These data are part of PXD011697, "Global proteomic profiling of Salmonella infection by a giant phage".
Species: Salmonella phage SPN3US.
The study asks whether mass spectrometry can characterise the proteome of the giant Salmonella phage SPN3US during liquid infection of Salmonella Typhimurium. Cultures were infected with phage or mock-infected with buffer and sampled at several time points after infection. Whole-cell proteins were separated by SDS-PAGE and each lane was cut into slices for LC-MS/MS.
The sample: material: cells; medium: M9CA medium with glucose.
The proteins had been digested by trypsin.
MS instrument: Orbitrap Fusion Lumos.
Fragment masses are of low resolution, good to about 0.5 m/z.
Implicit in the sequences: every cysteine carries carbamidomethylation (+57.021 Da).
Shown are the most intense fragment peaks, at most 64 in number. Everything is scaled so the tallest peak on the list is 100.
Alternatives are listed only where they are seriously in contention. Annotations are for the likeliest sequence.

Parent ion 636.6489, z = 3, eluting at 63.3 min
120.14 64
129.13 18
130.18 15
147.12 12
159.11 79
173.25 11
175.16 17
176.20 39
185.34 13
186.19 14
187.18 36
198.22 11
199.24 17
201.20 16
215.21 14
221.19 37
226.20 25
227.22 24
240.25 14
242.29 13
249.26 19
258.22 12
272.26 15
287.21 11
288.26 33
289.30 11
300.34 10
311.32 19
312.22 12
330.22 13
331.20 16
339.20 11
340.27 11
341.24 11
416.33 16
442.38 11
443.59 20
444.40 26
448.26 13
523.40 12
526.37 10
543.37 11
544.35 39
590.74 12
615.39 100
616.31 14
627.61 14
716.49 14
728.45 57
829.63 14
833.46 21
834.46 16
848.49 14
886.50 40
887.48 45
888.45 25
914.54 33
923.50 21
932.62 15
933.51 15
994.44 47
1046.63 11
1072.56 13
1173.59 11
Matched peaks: {"159.11": "Imm-W", "175.16": "y1+", "242.29": "b2+", "288.26": "y2+", "416.33": "y3+", "526.37": "y4-H2O+", "544.35": "y4+", "590.74": "b10++", "615.39": "y5+", "616.31": "y5+ isotope", "728.45": "y6+", "914.54": "y7+", "923.50": "b8+", "994.44": "b9+"}
Sequence: LQEDHDNAAWLAQQLR - 99%
Molecular formula: C82H126N26O27 | Calculated monoisotopic mass: 1906.9286 Da | Precursor mass error: -1.9 ppm | Matched intensity: 35% | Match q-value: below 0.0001 | Residues whose order the peaks leave open: L1-Q2, E3-A8